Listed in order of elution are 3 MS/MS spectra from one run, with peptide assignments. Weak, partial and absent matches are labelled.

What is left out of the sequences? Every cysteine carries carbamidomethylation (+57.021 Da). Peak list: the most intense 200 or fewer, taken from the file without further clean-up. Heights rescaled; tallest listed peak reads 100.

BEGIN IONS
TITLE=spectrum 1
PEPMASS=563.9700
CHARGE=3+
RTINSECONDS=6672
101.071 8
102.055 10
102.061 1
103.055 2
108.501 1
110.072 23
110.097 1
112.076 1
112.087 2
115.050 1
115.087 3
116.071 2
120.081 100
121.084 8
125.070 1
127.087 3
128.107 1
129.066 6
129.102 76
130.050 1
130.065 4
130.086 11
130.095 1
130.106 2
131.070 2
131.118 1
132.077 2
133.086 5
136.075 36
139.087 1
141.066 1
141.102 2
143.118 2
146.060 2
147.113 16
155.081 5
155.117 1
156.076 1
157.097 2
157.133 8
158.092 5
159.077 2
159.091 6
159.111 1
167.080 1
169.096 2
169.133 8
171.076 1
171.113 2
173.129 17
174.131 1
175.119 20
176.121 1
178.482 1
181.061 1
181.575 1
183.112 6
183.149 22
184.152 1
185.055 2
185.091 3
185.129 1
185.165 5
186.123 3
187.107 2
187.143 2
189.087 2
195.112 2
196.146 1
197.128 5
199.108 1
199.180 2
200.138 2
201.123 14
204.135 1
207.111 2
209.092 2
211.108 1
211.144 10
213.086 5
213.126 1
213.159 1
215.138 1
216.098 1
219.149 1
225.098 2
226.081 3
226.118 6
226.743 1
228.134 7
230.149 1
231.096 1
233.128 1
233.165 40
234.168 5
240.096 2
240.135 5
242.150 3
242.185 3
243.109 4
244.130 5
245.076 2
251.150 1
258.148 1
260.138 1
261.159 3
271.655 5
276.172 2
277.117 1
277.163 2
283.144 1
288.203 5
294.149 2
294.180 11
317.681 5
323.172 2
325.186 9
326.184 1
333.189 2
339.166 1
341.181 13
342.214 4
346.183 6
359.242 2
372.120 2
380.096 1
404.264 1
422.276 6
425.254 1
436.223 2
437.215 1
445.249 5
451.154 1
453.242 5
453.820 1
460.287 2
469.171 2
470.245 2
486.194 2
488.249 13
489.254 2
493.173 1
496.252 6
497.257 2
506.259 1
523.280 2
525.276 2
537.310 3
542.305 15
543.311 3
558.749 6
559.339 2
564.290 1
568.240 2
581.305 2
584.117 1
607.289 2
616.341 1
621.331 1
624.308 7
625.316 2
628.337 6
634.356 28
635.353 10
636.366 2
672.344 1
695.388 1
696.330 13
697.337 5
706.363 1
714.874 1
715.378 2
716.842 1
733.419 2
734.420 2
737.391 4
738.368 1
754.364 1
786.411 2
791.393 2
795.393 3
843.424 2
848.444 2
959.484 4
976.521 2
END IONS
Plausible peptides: {"LFPLN[Deamidated]QQDVPDKFK": "40%", "LFPLNQ[Deamidated]QDVPDKFK": "20%", "LFPLNQQDVPDKFK at M+1": "20%", "LFPLNQQ[Deamidated]DVPDKFK": "5%"}
Observed mass: 1688.888 Da
Fragment matches (top candidate): 101.071 = imm Q; 120.081 = imm F; 121.084 = imm F 13C; 129.102 = y1-H2O; 130.086 = y1-NH3; 147.113 = y1; 233.165 = a2; 234.168 = a2 13C; 261.159 = b2; 276.172 = y2-H2O; 294.180 = y2; 317.681 = y5^2; 341.181 = internal PDK; 404.264 = y3-H2O; 422.276 = y3; 488.249 = internal PDKF; 489.254 = internal PDKF 13C; 537.310 = y4; 616.341 = y5-H2O; 634.356 = y5; 706.363 = y12-H2O^2; 715.378 = y12^2; 733.419 = y6; 734.420 = y6 13C; 848.444 = y7; 959.484 = y8-NH3; 976.521 = y8

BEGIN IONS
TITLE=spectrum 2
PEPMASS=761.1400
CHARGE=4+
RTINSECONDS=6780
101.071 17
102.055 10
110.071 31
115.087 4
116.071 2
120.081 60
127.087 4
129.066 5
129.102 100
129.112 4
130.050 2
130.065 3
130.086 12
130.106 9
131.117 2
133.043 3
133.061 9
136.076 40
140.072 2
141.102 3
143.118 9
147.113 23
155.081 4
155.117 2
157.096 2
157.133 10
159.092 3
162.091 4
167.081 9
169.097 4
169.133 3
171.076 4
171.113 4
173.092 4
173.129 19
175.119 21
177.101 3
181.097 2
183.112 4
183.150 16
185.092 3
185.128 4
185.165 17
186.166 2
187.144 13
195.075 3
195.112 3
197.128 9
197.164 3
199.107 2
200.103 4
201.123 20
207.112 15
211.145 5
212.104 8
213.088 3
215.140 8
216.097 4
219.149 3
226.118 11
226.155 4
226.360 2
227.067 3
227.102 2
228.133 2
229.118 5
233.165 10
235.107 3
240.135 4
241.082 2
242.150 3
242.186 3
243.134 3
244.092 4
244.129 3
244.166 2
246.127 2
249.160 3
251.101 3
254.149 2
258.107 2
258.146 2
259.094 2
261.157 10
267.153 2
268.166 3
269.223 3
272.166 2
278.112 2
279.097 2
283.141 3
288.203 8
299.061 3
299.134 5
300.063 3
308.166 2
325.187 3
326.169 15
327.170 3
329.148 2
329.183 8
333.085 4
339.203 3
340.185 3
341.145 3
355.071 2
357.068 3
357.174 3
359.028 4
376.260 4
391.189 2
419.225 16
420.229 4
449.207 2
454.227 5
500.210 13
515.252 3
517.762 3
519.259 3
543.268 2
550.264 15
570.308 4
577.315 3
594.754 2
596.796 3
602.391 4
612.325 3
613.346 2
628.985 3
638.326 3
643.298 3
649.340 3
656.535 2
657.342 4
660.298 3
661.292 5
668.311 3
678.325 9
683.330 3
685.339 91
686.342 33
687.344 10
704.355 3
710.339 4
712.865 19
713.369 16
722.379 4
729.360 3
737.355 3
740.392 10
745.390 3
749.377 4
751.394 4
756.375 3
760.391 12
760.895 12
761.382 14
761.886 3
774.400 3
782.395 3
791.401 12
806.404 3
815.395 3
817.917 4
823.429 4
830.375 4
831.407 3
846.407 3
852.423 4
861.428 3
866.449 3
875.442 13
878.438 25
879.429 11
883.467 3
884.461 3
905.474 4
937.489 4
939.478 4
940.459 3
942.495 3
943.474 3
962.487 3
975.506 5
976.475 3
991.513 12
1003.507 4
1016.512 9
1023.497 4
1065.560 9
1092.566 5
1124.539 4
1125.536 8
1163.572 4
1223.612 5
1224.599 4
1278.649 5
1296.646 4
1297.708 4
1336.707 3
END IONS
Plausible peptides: {"RHLYDPKLGTDQPLDQATISLQMGTNK at M+1": "70%", "RHLYDPKLGTDQPLDQ[Deamidated]ATISLQMGTNK": "20%"}
A deamidated peptide is hard to tell from a heavier isotope of the unmodified one.
Observed mass: 3040.531 Da (M+1 peak)
Fragment matches (top candidate): 101.071 = imm Q; 110.071 = imm H; 129.102 = y1-H2O; 129.112 = a1; 130.086 = y1-NH3; 136.076 = imm Y; 147.113 = y1; 173.092 = y3-NH3^2; 229.118 = b5^3; 244.129 = y2-NH3; 261.157 = y2; 326.169 = internal PLD; 327.170 = internal PLD 13C; 329.183 = internal SLQ; 339.203 = internal QPL; 341.145 = internal DQP; 357.174 = internal LDQ; 419.225 = y4; 420.229 = y4 13C; 454.227 = internal DQPL; 550.264 = y5; 570.308 = b4; 657.342 = a5; 660.298 = y6-H2O; 661.292 = y6-NH3; 668.311 = b5-NH3; 678.325 = y6; 685.339 = b5; 686.342 = b5 13C; 687.344 = b5 13C2; 704.355 = b12-NH3^2; 712.865 = b12^2; 713.369 = b12^2 13C; 751.394 = y14-H2O^2; 756.375 = p-H2O^4; 760.895 = p^4; 782.395 = b6; 791.401 = y7; 866.449 = b15-H2O^2; 875.442 = b15^2; 878.438 = y8; 939.478 = b16^2; 991.513 = y9; 1016.512 = b18-H2O^2; 1092.566 = y10; 1278.649 = b11-H2O; 1296.646 = b11

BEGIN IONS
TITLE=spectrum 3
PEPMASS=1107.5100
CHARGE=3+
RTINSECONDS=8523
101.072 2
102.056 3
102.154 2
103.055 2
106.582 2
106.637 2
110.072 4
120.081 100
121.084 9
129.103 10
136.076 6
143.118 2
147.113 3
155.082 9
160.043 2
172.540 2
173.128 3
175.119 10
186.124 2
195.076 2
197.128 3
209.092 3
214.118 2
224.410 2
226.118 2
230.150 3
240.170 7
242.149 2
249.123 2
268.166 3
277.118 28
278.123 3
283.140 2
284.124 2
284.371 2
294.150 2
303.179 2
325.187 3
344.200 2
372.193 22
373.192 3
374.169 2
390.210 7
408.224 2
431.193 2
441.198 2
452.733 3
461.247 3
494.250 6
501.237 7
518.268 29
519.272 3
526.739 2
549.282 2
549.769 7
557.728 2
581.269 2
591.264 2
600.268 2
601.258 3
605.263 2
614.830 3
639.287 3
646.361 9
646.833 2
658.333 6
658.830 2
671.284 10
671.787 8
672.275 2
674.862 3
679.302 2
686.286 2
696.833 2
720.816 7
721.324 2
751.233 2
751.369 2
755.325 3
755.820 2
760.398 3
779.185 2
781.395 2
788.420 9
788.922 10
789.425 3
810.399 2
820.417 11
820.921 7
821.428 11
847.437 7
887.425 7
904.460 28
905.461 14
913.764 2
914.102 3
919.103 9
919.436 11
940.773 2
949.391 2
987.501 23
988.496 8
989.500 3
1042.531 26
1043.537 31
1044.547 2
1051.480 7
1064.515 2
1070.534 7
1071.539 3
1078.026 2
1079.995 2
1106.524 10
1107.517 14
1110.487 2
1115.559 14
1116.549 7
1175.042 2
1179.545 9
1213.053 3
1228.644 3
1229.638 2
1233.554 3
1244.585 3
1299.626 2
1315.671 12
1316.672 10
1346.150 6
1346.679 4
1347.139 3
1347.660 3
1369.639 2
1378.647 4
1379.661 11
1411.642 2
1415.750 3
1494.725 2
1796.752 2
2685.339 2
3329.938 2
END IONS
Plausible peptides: {"QIFEPGLGMEHCDTLNVSLQM[Oxidation]GSNKGASQR": "90%"}
Modified residues: oxidation on M21
Chemical formula: C137H222N42O48S3
Share of listed intensity explained: 48%
Bond coverage: 14 of 29
Observed mass: 3319.508 Da
Order not shown by the fragments: Q1-I2, F3-E4, P5-V17, K25-G26
Fragment matches: 101.072 = a1; 102.056 = imm E; 110.072 = imm H; 120.081 = imm F; 121.084 = imm F 13C; 175.119 = y1; 242.149 = b2; 268.166 = internal PGL; 284.124 = internal EPG; 303.179 = y2; 325.187 = internal PGLG; 372.193 = b3-NH3; 374.169 = internal FEP; 390.210 = y3; 431.193 = internal FEPG; 452.733 = y9^2; 461.247 = y4; 501.237 = b4-NH3; 518.268 = b4; 519.272 = b4 13C; 581.269 = y11-H2O^2; 646.361 = y6; 646.833 = y12^2; 760.398 = y7; 847.437 = y8; 887.425 = y9-NH3; 904.460 = y9; 905.461 = y9 13C; 987.501 = y10-CH4SO; 988.496 = y10-CH4SO 13C; 989.500 = y10-CH4SO 13C2; 1051.480 = y10; 1107.517 = p^3; 1115.559 = y11-CH4SO; 1179.545 = y11; 1228.644 = y12-CH4SO; 1229.638 = y12-CH4SO 13C; 1315.671 = y13-CH4SO; 1316.672 = y13-CH4SO 13C; 1379.661 = y13

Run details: The sample under study is from Homo sapiens. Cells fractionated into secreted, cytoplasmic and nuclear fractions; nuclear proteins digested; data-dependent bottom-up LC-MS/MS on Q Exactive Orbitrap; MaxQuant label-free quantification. Experimental condition: material: primary fibroblasts; treatment: untreated control; extract: nuclear protein fraction; method: LC-MS/MS Q Exactive, data-dependent, label-free. The sample was digested using trypsin. Note that fragmentation was by HCD.